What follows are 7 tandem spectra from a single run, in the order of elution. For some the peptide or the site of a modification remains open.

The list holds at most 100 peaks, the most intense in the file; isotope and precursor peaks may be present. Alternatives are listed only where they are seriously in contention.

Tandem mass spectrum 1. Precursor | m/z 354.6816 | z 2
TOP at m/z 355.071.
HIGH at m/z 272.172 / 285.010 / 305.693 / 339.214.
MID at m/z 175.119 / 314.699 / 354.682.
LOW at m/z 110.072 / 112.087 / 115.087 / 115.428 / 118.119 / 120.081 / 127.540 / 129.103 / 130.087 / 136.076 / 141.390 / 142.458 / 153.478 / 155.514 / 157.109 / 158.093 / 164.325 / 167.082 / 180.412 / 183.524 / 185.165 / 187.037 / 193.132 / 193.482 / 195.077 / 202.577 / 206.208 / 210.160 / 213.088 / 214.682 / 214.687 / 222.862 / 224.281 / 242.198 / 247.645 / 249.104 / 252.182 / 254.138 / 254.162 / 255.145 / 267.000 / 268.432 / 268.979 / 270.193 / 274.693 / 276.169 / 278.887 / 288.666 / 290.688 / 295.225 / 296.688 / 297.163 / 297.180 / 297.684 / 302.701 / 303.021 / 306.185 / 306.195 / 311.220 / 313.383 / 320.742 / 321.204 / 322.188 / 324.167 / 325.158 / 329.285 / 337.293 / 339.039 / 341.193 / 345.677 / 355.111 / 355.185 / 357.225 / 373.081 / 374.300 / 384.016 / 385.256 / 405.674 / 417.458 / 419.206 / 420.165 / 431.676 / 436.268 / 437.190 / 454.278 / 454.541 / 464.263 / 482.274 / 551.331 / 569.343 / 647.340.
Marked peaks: 175.119 [y1 +R], 272.172 [y2 +P], 437.190 [b5], 157.109 [y1-H2O], 158.093 [y1-NH3], 254.162 [y2-H2O], 255.145 [y2-NH3], 420.165 [b5-NH3], 345.677 [precursor-H2O(2+)], 354.682 [precursor(2+)], 110.072 [H immonium], 112.087 [R-NH3 immonium], 355.185 [precursor(2+) 13C]
Candidates: {"GHAGNPR": "75%"}

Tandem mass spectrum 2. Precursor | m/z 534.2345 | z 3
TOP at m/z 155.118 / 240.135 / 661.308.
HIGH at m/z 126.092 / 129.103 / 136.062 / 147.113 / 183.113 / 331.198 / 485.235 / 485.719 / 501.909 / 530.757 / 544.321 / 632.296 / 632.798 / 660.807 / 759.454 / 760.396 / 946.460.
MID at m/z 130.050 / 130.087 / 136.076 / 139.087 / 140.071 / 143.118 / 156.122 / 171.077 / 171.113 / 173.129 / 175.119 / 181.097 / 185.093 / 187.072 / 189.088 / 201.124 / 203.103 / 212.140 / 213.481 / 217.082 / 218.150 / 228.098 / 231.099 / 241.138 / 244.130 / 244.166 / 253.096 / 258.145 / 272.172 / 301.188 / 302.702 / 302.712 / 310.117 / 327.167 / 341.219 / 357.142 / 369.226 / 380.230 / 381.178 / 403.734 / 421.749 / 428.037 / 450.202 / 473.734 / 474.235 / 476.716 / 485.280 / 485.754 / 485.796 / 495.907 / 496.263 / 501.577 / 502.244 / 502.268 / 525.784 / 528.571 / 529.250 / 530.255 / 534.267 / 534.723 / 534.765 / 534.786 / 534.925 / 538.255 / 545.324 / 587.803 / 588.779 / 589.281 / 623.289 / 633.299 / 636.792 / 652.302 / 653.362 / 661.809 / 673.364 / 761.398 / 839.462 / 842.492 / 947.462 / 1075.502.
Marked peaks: 147.113 [y1 +K], 301.188 [y3 +PG], 544.321 [y5 +SR], 673.364 [y6 +E], 760.396 [y7 +S], 946.460 [y9 +GE], 473.734 [y9(2+)], 1075.502 [y10 +E], 538.255 [y10(2+)], 588.779 [y11(2+) +T], 632.296 [y12(2+) +S], 660.807 [y13(2+) +G], 129.103 [y1-H2O], 130.087 [y1-NH3], 529.250 [y10-H2O(2+)], 623.289 [y12-H2O(2+)], 183.113 [b2-H3PO4], 240.135 [b3-H3PO4], 327.167 [b4-H3PO4], 253.096 [a2], 310.117 [a3], 501.577 [precursor-H3PO4(3+)], 258.145 [int. LGS], 241.138 [b3-H3PO4 13C], 474.235 [y9(2+) 13C], 545.324 [y5 13C], 589.281 [y11(2+) 13C], 632.798 [y12(2+) 13C], 633.299 [y12(2+) 13C2], 761.398 [y7 13C], 947.462 [y9 13C]
Candidates: {"S(+79.97)LGSTEGESESRPGK": "90%", "SLGS(+79.97)TEGESESRPGK": "10%"}
Modifications: phosphorylation on S1
Organism: Homo sapiens

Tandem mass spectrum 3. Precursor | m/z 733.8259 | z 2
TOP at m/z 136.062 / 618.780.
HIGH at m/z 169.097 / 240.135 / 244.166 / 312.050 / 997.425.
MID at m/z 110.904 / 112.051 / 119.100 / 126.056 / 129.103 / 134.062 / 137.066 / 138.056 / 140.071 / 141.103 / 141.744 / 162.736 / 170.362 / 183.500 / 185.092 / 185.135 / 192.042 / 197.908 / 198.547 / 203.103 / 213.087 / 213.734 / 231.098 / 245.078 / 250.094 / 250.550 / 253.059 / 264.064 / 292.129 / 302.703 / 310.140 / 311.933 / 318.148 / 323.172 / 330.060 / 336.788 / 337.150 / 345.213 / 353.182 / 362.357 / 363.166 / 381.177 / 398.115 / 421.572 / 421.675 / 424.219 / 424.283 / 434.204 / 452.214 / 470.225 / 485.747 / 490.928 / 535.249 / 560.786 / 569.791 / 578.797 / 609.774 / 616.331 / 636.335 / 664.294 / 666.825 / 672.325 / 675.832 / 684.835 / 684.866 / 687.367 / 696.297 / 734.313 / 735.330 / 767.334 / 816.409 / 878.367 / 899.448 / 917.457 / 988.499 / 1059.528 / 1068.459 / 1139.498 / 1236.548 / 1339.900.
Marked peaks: 244.166 [y2 +PK], 345.213 [y3 +T], 616.331 [y6 +PSS], 687.367 [y7 +A], 816.409 [y8 +E], 997.425 [y9 +T(+79.97)], 1068.459 [y10 +A], 1139.498 [y11 +A], 1236.548 [y12 +P], 618.780 [y12(2+)], 231.098 [b2 +ET], 470.225 [b5 +PAA], 129.103 [y1-H2O], 899.448 [y9-H3PO4], 485.747 [y10-H3PO4(2+)], 569.791 [y12-H3PO4(2+)], 609.774 [y12-H2O(2+)], 213.087 [b2-H2O], 310.140 [b3-H2O], 381.177 [b4-H2O], 452.214 [b5-H2O], 203.103 [a2], 684.835 [precursor-H3PO4(2+)], 240.135 [int. PAA]
Candidates: {"ETPAAT(+79.97)EAPSSTPK": "75%", "ETPAATEAPS(+79.97)STPK": "10%", "ETPAATEAPSS(+79.97)TPK": "10%"}
Organism: Homo sapiens

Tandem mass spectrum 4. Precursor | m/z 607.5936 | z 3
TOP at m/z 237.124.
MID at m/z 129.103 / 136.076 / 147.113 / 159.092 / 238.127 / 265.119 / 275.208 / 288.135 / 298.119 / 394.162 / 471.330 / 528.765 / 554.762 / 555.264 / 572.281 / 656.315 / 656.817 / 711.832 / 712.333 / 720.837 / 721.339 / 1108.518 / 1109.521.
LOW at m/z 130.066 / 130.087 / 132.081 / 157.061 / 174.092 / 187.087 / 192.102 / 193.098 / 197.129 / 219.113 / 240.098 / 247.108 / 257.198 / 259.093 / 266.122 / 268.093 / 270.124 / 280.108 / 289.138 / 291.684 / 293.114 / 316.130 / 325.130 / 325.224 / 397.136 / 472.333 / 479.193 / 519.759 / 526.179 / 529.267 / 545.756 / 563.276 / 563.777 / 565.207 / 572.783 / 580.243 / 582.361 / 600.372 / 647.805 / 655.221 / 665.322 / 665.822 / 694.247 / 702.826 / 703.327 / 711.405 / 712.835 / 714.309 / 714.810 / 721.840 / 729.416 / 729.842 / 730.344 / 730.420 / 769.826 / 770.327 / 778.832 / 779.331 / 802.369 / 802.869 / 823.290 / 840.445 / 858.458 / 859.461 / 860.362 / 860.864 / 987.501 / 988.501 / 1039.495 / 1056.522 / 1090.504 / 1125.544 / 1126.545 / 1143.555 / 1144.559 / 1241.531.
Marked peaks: 147.113 [y1 +K], 275.208 [y2 +K], 471.330 [y4 +PV], 600.372 [y5 +E], 729.416 [y6 +E], 858.458 [y7 +E], 987.501 [y8 +E], 1241.531 [y10 +SS(+79.97)], 714.309 [y11(2+) +W], 778.832 [y12(2+) +E], 860.362 [y13(2+) +Y], 265.119 [b2 +TY], 394.162 [b3 +E], 580.243 [b4 +W], 129.103 [y1-H2O], 130.087 [y1-NH3], 257.198 [y2-H2O], 582.361 [y5-H2O], 291.684 [y5-H2O(2+)], 711.405 [y6-H2O], 840.445 [y7-H2O], 1056.522 [y9-H3PO4], 528.765 [y9-H3PO4(2+)], 1143.555 [y10-H3PO4], 572.281 [y10-H3PO4(2+)], 665.322 [y11-H3PO4(2+)], 729.842 [y12-H3PO4(2+)], 769.826 [y12-H2O(2+)], 247.108 [b2-H2O], 237.124 [a2], 197.129 [int. PV], 259.093 [int. EE], 288.135 [int. EW-CO], 293.114 [int. YE], 298.119 [int. EW-H2O], 316.130 [int. EW], 325.224 [int. PVK], 479.193 [int. YEW], 136.076 [Y immonium], 159.092 [W immonium], 238.127 [a2 13C], 266.122 [b2 13C], 289.138 [int. EW-CO 13C], 472.333 [y4 13C], 529.267 [y9-H3PO4(2+) 13C], 572.783 [y10-H3PO4(2+) 13C], 665.822 [y11-H3PO4(2+) 13C], 714.810 [y11(2+) 13C], 730.344 [y12-H3PO4(2+) 13C], 730.420 [y6 13C], 770.327 [y12-H2O(2+) 13C], 779.331 [y12(2+) 13C], 859.461 [y7 13C], 860.864 [y13(2+) 13C], 988.501 [y8 13C], 1144.559 [y10-H3PO4 13C]
Candidates: {"TYEWSS(+79.97)EEEEPVKK": "95%"}
Modifications: phosphorylation on S6
Organism: Homo sapiens

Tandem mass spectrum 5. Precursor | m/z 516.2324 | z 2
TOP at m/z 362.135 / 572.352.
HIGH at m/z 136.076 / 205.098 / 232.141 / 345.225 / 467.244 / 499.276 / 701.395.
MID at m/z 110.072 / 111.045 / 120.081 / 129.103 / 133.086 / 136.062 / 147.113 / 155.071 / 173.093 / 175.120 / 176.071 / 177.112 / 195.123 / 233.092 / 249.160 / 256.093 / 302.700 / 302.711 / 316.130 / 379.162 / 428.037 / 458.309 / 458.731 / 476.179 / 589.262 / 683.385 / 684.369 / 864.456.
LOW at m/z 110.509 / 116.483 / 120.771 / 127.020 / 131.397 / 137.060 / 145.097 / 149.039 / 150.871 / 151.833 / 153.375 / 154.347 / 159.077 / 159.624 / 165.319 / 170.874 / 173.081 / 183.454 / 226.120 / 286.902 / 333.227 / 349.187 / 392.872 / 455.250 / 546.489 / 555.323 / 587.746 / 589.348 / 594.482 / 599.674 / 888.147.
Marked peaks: 175.120 [y1 +R], 232.141 [y2 +G], 345.225 [y3 +L], 458.309 [y4 +L], 572.352 [y5 +N], 701.395 [y6 +E], 864.456 [y7 +Y], 555.323 [y5-NH3], 683.385 [y6-H2O], 684.369 [y6-NH3], 233.092 [b2-H3PO4], 362.135 [b3-H3PO4], 476.179 [b4-H3PO4], 589.262 [b5-H3PO4], 467.244 [precursor-H3PO4(2+)], 136.076 [Y immonium]
Candidates: {"S(+79.97)YENLLGR": "99%"}
Modifications: phosphorylation on S1
Organism: Homo sapiens

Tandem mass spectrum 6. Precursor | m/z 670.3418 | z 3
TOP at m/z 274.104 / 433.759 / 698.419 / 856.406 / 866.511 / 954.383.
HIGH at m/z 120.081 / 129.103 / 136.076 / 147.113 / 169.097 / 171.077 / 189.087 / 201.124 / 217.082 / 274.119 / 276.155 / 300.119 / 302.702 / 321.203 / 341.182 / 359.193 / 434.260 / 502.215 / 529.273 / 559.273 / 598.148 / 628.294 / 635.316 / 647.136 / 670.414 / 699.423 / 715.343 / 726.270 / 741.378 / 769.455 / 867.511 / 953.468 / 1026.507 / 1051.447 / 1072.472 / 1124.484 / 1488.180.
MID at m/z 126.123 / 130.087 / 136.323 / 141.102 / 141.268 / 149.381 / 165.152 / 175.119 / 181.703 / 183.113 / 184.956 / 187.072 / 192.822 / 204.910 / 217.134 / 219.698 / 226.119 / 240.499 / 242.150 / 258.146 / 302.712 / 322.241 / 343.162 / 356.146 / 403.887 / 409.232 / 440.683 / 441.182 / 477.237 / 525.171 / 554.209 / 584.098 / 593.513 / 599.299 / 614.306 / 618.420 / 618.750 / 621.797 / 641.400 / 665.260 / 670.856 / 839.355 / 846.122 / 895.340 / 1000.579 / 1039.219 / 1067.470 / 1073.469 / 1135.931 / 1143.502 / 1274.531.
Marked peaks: 147.113 [y1 +K], 641.400 [y6], 321.203 [y6(2+)], 698.419 [y7 +G], 769.455 [y8 +A], 866.511 [y9 +P], 433.759 [y9(2+)], 1072.472 [b9], 1143.502 [b10 +A], 129.103 [y1-H2O], 130.087 [y1-NH3], 217.134 [b4-H2O(2+)], 635.316 [b6-H3PO4], 226.119 [int. PAG], 434.260 [y9(2+) 13C], 699.423 [y7 13C], 867.511 [y9 13C], 1073.469 [b9 13C]
Candidates: {"LTHVDS(+79.97)PLEAPAGPLGQVK": "75%", "LT(+79.97)HVDSPLEAPAGPLGQVK": "15%"}
Organism: Homo sapiens

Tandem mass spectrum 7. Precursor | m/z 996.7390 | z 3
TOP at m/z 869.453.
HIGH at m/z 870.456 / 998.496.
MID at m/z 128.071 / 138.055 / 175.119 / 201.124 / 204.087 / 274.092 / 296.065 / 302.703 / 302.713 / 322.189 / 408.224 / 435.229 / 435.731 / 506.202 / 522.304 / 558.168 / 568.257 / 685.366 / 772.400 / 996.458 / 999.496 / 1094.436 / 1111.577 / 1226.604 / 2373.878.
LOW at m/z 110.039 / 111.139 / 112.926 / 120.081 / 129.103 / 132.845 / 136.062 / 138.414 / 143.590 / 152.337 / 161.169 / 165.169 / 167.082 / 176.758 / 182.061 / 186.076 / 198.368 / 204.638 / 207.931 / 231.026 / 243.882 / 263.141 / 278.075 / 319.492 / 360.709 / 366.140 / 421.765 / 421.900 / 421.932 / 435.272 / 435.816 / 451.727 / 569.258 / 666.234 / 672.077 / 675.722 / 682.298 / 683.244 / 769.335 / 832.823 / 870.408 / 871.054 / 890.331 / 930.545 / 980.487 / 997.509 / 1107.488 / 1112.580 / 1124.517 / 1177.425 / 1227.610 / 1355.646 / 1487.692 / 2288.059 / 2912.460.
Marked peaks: 175.119 [y1 +R], 322.189 [y2 +F], 435.272 [y3 +L], 522.304 [y4 +S], 685.366 [y5 +Y], 772.400 [y6 +S], 869.453 [y7 +P], 435.229 [y7(2+)], 998.496 [y8 +E], 1111.577 [y9 +I], 1226.604 [y10 +D], 1355.646 [y11 +E], 296.065 [b3 +AGS(+79.97)], 506.202 [b5 +PL], 666.234 [b6 +C(+57.02)], 1094.436 [b10], 980.487 [y8-H2O], 408.224 [b5-H3PO4], 568.257 [b6-H3PO4], 682.298 [b7-H3PO4], 769.335 [b8-H3PO4], 1124.517 [b11-H3PO4], 201.124 [int. SL], 120.081 [F immonium], 435.731 [y7(2+) 13C], 569.258 [b6-H3PO4 13C], 870.456 [y7 13C], 999.496 [y8 13C], 1112.580 [y9 13C], 1227.610 [y10 13C]
Candidates: {"AGS(+79.97)PLC(+57.02)NSNLQDS(+79.97)EEDIEPSYSLFR": "99%"}
Modifications: phosphorylation on S3, carbamidomethylation on C6 and phosphorylation on S13
Organism: Homo sapiens

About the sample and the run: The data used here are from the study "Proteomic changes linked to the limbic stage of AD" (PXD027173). organism=Homo sapiens. Recorded for this sample: material: brain tissue, hippocampal formation; clinical group: Alzheimer's disease (Braak stage III-IV); extract: Fe(III)-IMAC phosphopeptide enrichment. Digestion was done with trypsin. For these measurements the instrument was Q Exactive HF and fragmentation was done by HCD.